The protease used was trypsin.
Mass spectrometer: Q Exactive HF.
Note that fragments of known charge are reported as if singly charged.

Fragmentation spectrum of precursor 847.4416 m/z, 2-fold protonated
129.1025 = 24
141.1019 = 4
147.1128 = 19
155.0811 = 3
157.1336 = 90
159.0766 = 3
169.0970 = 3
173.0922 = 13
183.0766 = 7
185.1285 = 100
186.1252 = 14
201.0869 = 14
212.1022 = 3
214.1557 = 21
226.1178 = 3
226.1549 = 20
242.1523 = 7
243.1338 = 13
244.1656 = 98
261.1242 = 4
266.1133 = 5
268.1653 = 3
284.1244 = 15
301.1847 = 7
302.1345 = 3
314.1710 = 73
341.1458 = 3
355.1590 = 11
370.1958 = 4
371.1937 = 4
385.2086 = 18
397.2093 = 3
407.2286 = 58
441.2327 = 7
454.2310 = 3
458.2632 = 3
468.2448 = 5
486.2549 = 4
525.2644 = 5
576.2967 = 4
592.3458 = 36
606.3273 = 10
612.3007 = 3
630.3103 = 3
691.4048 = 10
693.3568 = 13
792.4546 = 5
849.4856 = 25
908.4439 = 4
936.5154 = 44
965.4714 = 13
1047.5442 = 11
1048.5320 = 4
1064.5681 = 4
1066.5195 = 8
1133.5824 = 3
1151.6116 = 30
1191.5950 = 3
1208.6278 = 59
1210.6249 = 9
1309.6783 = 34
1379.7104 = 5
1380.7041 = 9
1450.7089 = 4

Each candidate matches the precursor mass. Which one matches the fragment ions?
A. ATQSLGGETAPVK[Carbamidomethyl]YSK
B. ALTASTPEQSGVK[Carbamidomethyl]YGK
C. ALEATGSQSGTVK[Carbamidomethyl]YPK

Answer: C
Number of matched b and y ions: 4 for A, 2 for B and 18 for C.

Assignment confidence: 0.90
Peak labels: 147.1128 y1, 244.1656 y2, 407.2286 y3, 592.3458 y4, 792.4546 y6, 849.4856 y7, 936.5154 y8, 1064.5681 y9, 1151.6116 y10, 1208.6278 y11, 1309.6783 y12, 1380.7041 y13, 185.1285 b2, 314.1710 b3, 385.2086 b4, 486.2549 b5, 630.3103 b7, 1450.7089 b14, 129.1025 y1-H2O, 226.1549 y2-H2O, 1047.5442 y9-NH3, 1133.5824 y10-H2O, 1191.5950 y11-NH3, 468.2448 b5-H2O, 525.2644 b6-H2O, 612.3007 b7-H2O, 157.1336 a2, 458.2632 a5, 155.0811 int(AT-H2O), 159.0766 int(TG), 173.0922 int(AT), 183.0766 int(EA-H2O), 201.0869 int(EA), 243.1338 int(LE), 261.1242 int(YP), 284.1244 int(EAT-H2O), 302.1345 int(EAT)